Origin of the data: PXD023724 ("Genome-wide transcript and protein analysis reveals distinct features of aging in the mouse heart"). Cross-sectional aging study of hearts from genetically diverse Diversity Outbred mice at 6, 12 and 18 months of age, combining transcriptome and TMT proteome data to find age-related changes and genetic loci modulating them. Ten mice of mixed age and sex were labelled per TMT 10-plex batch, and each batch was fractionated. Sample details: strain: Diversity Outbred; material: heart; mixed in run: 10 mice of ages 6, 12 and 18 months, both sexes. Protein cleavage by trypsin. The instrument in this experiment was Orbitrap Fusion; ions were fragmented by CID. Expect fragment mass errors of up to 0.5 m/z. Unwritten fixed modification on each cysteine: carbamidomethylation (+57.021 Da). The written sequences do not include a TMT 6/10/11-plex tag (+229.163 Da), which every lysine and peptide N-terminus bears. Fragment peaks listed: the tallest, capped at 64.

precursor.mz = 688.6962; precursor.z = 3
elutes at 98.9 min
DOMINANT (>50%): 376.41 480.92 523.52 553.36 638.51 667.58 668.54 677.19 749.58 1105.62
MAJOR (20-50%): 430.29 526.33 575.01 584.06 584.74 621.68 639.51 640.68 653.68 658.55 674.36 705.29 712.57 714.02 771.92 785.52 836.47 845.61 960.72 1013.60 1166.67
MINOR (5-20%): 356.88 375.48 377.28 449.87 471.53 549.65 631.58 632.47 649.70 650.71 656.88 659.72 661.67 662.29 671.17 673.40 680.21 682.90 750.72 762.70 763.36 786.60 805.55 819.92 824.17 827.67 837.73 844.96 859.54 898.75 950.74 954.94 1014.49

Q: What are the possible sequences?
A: VYSAVSNTDLM(ox)DFK (confident, 99%)

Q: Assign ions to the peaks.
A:
- y1+, 376.41
- y2+, 523.52
- y3+, 638.51
- y4+, 785.52
- y5+, 898.75
- y5++, 449.87
- y6+, 1013.60
- y9++, 658.55
- b5+, 749.58
- b7+, 950.74
- b8++, 526.33
- b9+, 1166.67
- b9++, 584.06
- b10++, 640.68
- b11++, 714.02
- b13++, 844.96
- b9-H2O++, 575.01
- b10-H2O++, 631.58
- b12-H2O++, 762.70
- precursor-H2O+++, 682.90
- y1+ isotope, 377.28
- y3+ isotope, 639.51
- b5+ isotope, 750.72
- y4+ isotope, 786.60
- y6+ isotope, 1014.49

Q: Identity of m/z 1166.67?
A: m/z 1166.67: b9+, the first 9 residues (VYSAVSNTD), charge 1+.

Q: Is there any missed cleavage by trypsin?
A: None present.